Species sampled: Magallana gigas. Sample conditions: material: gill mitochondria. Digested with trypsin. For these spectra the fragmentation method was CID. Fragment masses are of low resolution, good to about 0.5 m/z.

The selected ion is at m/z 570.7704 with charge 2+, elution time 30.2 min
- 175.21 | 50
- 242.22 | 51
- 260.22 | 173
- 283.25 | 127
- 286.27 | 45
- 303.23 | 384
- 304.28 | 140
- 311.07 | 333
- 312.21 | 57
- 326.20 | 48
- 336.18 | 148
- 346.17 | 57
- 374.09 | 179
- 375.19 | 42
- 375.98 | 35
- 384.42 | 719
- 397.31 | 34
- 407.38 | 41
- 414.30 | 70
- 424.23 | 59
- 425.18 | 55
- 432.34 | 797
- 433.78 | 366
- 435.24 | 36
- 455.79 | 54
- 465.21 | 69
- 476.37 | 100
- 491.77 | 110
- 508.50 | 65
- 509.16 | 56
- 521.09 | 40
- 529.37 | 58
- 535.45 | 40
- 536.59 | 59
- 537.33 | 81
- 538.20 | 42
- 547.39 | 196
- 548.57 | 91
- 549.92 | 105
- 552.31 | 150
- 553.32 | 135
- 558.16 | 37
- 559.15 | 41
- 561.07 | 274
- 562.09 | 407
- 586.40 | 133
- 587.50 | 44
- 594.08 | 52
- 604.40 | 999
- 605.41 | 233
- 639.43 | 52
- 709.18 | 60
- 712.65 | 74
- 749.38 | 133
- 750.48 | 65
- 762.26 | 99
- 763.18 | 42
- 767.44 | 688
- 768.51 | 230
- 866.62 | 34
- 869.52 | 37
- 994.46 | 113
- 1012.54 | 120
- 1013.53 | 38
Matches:
1. [-17.0265]-QYVYGDERK	0.99
Modified residues: cyclisation to pyroglutamate on the N-terminus
Elemental formula: C51H73N13O17
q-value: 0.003
Precursor neutral mass: 1139.526 Da
Residues whose order the peaks leave open: Q1-Y2
Assignments:
* 286.27 = y2-NH3
* 303.23 = y2
* 346.17 = a3
* 374.09 = b3
* 375.19 = b3 isotope
* 384.42 = y6++
* 414.30 = y3-H2O
* 432.34 = y3
* 433.78 = y7++
* 529.37 = y4-H2O
* 537.33 = b4
* 547.39 = y4
* 548.57 = y4 isotope
* 562.09 = parent-H2O++
* 586.40 = y5-H2O
* 587.50 = y5-H2O isotope
* 604.40 = y5
* 605.41 = y5 isotope
* 749.38 = y6-H2O
* 767.44 = y6
* 768.51 = y6 isotope
* 866.62 = y7
* 994.46 = b8
* 1012.54 = y8-NH3
* 1013.53 = y8-NH3 isotope